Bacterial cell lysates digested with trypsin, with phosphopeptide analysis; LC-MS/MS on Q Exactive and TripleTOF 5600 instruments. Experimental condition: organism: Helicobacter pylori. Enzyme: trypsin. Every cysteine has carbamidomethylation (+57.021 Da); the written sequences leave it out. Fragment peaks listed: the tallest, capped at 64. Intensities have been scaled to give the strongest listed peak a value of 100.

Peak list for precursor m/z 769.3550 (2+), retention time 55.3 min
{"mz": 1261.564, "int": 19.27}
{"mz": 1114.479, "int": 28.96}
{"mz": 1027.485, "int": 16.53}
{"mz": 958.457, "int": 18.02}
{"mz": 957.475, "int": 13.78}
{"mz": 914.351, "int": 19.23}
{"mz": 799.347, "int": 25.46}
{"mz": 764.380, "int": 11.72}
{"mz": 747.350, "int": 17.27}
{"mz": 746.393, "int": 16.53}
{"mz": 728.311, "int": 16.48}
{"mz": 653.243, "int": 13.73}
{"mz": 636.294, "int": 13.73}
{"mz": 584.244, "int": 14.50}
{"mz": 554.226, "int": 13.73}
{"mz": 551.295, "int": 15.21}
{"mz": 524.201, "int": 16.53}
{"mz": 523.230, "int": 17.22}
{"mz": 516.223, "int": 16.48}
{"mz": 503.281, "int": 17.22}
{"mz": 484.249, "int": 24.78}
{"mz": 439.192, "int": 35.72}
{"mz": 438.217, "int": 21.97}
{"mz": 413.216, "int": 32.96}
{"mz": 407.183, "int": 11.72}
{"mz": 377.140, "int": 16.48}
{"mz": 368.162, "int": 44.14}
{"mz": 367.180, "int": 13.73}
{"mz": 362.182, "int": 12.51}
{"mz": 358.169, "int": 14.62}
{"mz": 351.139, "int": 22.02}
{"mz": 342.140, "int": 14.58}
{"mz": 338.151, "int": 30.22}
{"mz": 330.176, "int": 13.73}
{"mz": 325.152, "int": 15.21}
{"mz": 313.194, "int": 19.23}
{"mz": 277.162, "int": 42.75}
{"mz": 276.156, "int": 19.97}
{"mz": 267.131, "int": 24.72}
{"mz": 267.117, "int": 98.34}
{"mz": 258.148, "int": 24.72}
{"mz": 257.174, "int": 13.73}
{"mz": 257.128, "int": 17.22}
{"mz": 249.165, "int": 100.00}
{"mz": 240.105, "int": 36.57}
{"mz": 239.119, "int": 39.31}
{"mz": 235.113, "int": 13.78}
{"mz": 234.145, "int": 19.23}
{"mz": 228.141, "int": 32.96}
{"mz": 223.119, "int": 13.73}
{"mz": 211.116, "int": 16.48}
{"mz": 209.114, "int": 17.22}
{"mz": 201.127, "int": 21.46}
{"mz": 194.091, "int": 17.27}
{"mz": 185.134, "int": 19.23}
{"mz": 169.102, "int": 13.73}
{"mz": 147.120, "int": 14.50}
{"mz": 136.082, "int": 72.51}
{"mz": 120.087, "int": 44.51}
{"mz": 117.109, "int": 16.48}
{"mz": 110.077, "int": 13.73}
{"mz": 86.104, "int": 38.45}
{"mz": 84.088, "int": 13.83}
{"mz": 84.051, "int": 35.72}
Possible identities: {"YLFSLDAEDAHEK": 0.50, "YLFSIDAEDAHEK": 0.50}
The sequence fits with Ile and with Leu.
Matched peaks, assuming the first:
276.156  y_2 +EK
413.216  y_3 +H
484.249  y_4 +A
728.311  y_6 +ED
799.347  y_7 +A
914.351  y_8 +D
1027.485  y_9 +L
1114.479  y_10 +S
1261.564  y_11 +F
277.162  b_2 +YL
258.148  y_2-18
249.165  a_2